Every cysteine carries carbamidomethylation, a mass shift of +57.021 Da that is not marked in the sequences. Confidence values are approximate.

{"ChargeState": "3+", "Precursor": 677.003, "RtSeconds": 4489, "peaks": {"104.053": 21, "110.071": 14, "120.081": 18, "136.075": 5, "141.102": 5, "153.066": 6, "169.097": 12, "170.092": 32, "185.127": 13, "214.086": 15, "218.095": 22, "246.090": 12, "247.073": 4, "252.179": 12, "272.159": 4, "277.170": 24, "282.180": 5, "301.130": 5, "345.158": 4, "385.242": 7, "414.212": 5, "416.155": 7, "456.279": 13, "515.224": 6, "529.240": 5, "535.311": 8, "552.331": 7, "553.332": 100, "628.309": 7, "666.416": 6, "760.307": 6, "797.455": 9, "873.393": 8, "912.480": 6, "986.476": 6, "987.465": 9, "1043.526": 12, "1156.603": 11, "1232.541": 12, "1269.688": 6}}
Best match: NMVDYHLIMDMIPAISR[+10.0083]
Probability: 99%
PTMs: a heavy SILAC label on R17 | Theoretical neutral mass: 2027.9870 Da | Intensity explained: 77% | Cleavages seen: 13 of 16 | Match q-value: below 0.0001 | Observed mass: 2027.987 Da
Interpreted peaks:
| m/z | ion |
|---|---|
| 553.33 | y5 |
| 277.17 | y5++ |
| 218.10 | a2 |
| 104.05 | Imm-M |
| 110.07 | Imm-H |
| 456.28 | y4 |
| 185.13 | y1 |
| 169.10 | int PA |
| 1043.53 | y9 |
| 246.09 | b2 |
| 1232.54 | b10 |
| 1156.60 | y10 |
| 797.46 | y7 |
| 873.39 | b7 |
| 385.24 | y3 |
| 416.16 | int DYH |
| 912.48 | y8 |
| 760.31 | b6 |
| 666.42 | y6 |
| 986.48 | b8 |
| 1269.69 | y11 |
| 515.22 | int VDYH |
| 136.08 | Imm-Y |
| 529.24 | int DYHL |
| 141.10 | int PA-CO |
| 301.13 | int YH |
| 414.21 | int YHL |
| 282.18 | int IPA |
| 345.16 | b3 |
| 247.07 | int MD |
| 272.16 | y2 |

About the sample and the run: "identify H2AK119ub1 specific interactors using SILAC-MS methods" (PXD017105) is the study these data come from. The sample derives from Homo sapiens. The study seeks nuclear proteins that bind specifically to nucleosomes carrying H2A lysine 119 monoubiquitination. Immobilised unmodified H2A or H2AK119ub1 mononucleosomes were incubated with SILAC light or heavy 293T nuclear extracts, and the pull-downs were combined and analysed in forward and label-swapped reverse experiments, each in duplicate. Recorded for this sample: strain: HEK293T; material: nuclear extract pull-down; extract: mononucleosome pull-down, in-gel digest; bait: H2AK119ub1 mononucleosome and unmodified H2A mononucleosome mixed. Enzyme used for proteolysis: trypsin. Mass spectrometer Q Exactive, fragmentation HCD.